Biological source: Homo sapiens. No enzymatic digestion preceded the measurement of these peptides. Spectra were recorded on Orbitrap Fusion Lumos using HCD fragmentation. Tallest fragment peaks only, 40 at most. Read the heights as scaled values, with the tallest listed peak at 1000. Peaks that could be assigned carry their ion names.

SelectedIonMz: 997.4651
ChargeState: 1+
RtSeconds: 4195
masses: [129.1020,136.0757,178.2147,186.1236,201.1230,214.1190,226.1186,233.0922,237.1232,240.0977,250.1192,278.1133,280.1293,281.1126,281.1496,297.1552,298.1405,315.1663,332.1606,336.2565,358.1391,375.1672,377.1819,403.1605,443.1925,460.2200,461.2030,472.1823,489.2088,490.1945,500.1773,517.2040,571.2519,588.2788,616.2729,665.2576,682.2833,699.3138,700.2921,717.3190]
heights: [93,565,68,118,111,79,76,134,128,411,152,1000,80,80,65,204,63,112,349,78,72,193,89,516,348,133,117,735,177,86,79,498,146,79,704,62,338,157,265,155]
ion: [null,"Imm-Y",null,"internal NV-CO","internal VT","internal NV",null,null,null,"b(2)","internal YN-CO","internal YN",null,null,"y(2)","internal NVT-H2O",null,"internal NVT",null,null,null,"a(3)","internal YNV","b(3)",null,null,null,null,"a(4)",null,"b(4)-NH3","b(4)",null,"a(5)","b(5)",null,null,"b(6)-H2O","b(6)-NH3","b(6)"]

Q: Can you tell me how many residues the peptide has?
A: Residue count: 8.

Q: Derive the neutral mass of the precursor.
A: Neutral mass: 996.458 Da; formula: (m/z − 1.00728) × 1.

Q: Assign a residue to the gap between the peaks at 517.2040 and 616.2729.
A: The gap is 99.0689, which matches valine (V), residue mass 99.0684.

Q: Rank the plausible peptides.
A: [Gln->pyro-Glu]-QQYNVTYV
Confidence: 0.99

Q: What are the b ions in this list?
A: b2, b3, b4, b5 and b6.

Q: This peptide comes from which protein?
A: Filamin-B (FLNB, O75369), residues 2567 to 2574.